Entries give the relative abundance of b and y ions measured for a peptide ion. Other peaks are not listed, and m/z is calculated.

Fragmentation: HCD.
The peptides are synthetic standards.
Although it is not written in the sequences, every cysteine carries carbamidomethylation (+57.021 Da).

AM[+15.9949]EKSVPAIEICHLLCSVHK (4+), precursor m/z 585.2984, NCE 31
pk 147.113 0.20 <y1>; pk 219.080 0.13 <b2>; pk 284.172 0.29 <y2>; pk 331.663 0.02 <b6^2>; pk 348.122 0.12 <b3>; pk 380.189 0.11 <b7^2>; pk 383.240 0.03 <y3>; pk 415.707 0.09 <b8^2>; pk 470.272 0.12 <y4>; pk 472.250 0.02 <b9^2>
pk 476.217 0.12 <b4>; pk 497.269 0.15 <y8^2>; pk 503.595 0.03 <y12^3>; pk 536.771 0.03 <b10^2>; pk 559.625 0.88 <y14^3>; pk 563.249 0.20 <b5>; pk 570.297 0.03 <b15^3>; pk 577.284 0.43 <y9^2>; pk 593.313 0.02 <b11^2>; pk 630.303 0.29 <y5>
pk 633.826 0.45 <y10^2>; pk 662.318 0.58 <b6>; pk 698.347 1.00 <y11^2>; pk 731.360 0.07 <b19^3>; pk 743.387 0.39 <y6>; pk 754.889 0.90 <y12^2>; pk 756.383 0.10 <y19^3>; pk 790.408 0.59 <y13^2>; pk 830.408 0.58 <b8>; pk 838.934 0.55 <y14^2>
pk 856.471 0.26 <y7>; pk 943.492 0.07 <b9>; pk 993.530 0.19 <y8>; pk 1072.534 0.03 <b10>; pk 1153.561 0.16 <y9>; pk 1266.645 0.03 <y10>

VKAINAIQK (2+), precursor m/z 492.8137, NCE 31
pk 147.113 0.16 <y1>; pk 228.171 0.20 <b2>; pk 275.171 0.12 <y2>; pk 299.208 0.08 <b3>; pk 388.255 0.05 <y3>; pk 443.279 0.52 <y8^2>; pk 459.293 0.04 <y4>; pk 573.336 0.15 <y5>; pk 597.372 0.03 <b6>; pk 686.420 0.19 <y6>
pk 710.456 0.04 <b7>; pk 757.457 1.00 <y7>; pk 838.515 0.02 <b8>; pk 885.552 0.05 <y8>

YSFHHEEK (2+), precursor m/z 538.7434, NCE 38
pk 147.113 0.45 <y1>; pk 251.103 0.23 <b2>; pk 276.155 0.22 <y2>; pk 340.162 0.36 <y5^2>; pk 401.169 0.02 <b6^2>; pk 405.198 0.15 <y3>; pk 413.696 0.16 <y6^2>; pk 457.212 0.34 <y7^2>; pk 535.230 0.14 <b4>; pk 542.257 1.00 <y4>
pk 672.289 0.10 <b5>; pk 679.316 0.46 <y5>; pk 801.331 0.14 <b6>; pk 826.384 0.21 <y6>; pk 913.416 0.39 <y7>; pk 930.374 0.05 <b7>

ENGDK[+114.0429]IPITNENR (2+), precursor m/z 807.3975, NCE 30
pk 175.119 0.01 <y1>; pk 289.162 0.03 <y2>; pk 418.204 0.01 <y3>; pk 532.247 0.03 <y4>; pk 633.295 0.09 <y5>; pk 658.279 0.03 <b5>; pk 685.855 0.01 <y11^2>; pk 746.379 0.02 <y6>; pk 771.363 0.07 <b6>; pk 843.432 1.00 <y7>
pk 956.516 0.12 <y8>; pk 1198.654 0.03 <y9>; pk 1370.702 0.01 <y11>

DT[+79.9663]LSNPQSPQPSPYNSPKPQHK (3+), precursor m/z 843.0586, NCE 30
pk 147.113 0.04 <y1>; pk 297.048 0.04 <b2>; pk 410.132 0.04 <b3>; pk 509.283 0.13 <y4>; pk 598.315 0.22 <y10^2>; pk 611.207 0.03 <b5>; pk 641.831 0.05 <y11^2>; pk 690.357 0.46 <y12^2>; pk 734.431 0.09 <y6>; pk 802.913 0.57 <y14^2>
pk 821.463 0.05 <y7>; pk 846.429 0.46 <y15^2>; pk 910.458 0.05 <y16^2>; pk 935.506 0.05 <y8>; pk 958.984 1.00 <y17^2>; pk 1016.006 0.11 <y18^2>; pk 1059.522 0.13 <y19^2>; pk 1195.622 0.13 <y10>; pk 1379.707 0.19 <y12>; pk 1604.818 0.04 <y14>

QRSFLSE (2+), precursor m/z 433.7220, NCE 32
pk 148.060 0.92 <y1>; pk 235.092 0.82 <y2>; pk 285.167 0.08 <b2>; pk 316.679 0.02 <b5^2>; pk 360.195 0.02 <b6^2>; pk 372.199 0.14 <b3>; pk 519.267 1.00 <b4>; pk 632.352 0.80 <b5>; pk 719.383 0.24 <b6>; pk 738.378 0.02 <y6>

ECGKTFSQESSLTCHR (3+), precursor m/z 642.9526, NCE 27
pk 175.119 0.23 <y1>; pk 287.132 0.13 <y4^2>; pk 290.081 0.13 <b2>; pk 312.178 0.10 <y2>; pk 343.674 0.19 <y5^2>; pk 387.190 0.16 <y6^2>; pk 430.706 0.29 <y7^2>; pk 469.705 0.03 <b8^2>; pk 472.209 0.26 <y3>; pk 495.227 0.16 <y8^2>
pk 534.227 0.06 <b9^2>; pk 559.256 0.06 <y9^2>; pk 573.256 1.00 <y4>; pk 602.772 0.16 <y10^2>; pk 676.307 0.10 <y11^2>; pk 686.340 0.39 <y5>; pk 726.830 0.35 <y12^2>; pk 773.372 0.65 <y6>; pk 819.389 0.61 <y14^2>; pk 860.404 0.81 <y7>
pk 938.404 0.06 <b8>; pk 989.447 0.29 <y8>; pk 1067.446 0.03 <b9>

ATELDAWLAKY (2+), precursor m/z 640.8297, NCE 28
pk 173.092 0.49 <b2>; pk 182.081 0.88 <y1>; pk 302.135 0.29 <b3>; pk 310.176 1.00 <y2>; pk 381.213 0.47 <y3>; pk 415.219 0.10 <b4>; pk 494.297 0.30 <y4>; pk 530.246 0.12 <b5>; pk 554.787 0.05 <y9^2>; pk 601.283 0.07 <b6>
pk 605.311 0.09 <y10^2>; pk 680.377 0.33 <y5>; pk 751.414 0.25 <y6>; pk 787.362 0.10 <b7>; pk 866.441 0.84 <y7>; pk 900.446 0.11 <b8>; pk 971.483 0.20 <b9>; pk 979.525 0.80 <y8>; pk 1108.567 0.78 <y9>

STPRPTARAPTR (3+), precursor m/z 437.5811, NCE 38
pk 175.119 0.49 <y1>; pk 187.113 0.08 <y3^2>; pk 189.087 0.21 <b2>; pk 276.167 0.04 <y2>; pk 336.201 0.06 <y6^2>; pk 356.193 0.08 <b7^2>; pk 373.219 0.32 <y3>; pk 386.725 0.04 <y7^2>; pk 434.243 0.17 <b8^2>; pk 435.251 1.00 <y8^2>
pk 442.241 0.04 <b4>; pk 444.257 0.36 <y4>; pk 469.762 0.02 <b9^2>; pk 561.828 0.08 <y10^2>; pk 568.812 0.06 <b11^2>; pk 612.352 0.04 <y11^2>; pk 711.378 0.02 <b7>; pk 869.495 0.06 <y8>

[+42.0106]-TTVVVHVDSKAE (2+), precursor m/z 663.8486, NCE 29
pk 148.060 0.10 <y1>; pk 219.098 0.25 <y2>; pk 245.113 0.10 <b2>; pk 344.182 1.00 <b3>; pk 347.193 0.09 <y3>; pk 393.193 0.16 <y7^2>; pk 434.225 0.26 <y4>; pk 442.727 0.12 <y8^2>; pk 443.250 0.68 <b4>; pk 492.261 0.17 <y9^2>
pk 541.796 0.12 <y10^2>; pk 542.318 0.14 <b5>; pk 549.251 0.18 <y5>; pk 554.803 0.02 <b10^2>; pk 590.322 0.26 <b11^2>; pk 592.320 0.15 <y11^2>; pk 648.320 0.22 <y6>; pk 679.377 0.17 <b6>; pk 778.446 0.11 <b7>; pk 785.379 0.50 <y7>
pk 884.447 0.38 <y8>; pk 893.473 0.19 <b8>; pk 980.505 0.07 <b9>; pk 983.516 0.28 <y9>; pk 1082.584 0.05 <y10>; pk 1108.600 0.08 <b10>; pk 1183.632 0.02 <y11>